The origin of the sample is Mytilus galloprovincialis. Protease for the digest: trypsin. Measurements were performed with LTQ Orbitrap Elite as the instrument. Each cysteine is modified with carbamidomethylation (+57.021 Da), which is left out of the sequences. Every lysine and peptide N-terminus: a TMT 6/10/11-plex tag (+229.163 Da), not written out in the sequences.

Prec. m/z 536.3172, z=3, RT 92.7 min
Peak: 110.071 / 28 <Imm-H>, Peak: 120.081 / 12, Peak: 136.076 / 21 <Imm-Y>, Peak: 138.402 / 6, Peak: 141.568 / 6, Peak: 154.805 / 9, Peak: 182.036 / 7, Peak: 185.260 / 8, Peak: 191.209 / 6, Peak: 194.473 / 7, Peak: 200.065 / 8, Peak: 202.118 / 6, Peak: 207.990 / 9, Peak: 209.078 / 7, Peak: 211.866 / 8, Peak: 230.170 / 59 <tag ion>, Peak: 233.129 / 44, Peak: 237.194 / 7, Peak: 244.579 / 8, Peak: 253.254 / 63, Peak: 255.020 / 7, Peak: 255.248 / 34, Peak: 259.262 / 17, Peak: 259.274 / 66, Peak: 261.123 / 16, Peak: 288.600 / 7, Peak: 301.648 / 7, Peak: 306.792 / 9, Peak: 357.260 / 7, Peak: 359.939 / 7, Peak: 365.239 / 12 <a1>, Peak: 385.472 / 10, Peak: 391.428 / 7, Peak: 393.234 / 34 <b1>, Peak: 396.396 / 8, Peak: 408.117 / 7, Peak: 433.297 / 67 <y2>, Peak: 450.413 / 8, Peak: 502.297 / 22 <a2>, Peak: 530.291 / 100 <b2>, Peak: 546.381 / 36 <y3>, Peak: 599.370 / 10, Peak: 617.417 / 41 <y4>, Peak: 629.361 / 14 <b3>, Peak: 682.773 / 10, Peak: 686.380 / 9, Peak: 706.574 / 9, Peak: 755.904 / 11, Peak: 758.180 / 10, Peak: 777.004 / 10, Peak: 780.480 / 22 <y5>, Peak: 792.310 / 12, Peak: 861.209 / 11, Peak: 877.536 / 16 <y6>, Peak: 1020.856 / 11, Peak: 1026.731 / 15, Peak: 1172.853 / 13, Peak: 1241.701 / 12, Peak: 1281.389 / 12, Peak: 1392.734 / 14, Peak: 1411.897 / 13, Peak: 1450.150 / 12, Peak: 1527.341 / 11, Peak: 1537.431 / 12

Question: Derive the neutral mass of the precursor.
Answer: The neutral mass is 1605.930 Da, from (m/z − 1.00728) × 3.

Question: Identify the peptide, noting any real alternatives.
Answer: {"YHVTPYALGK": "confident, 99%"}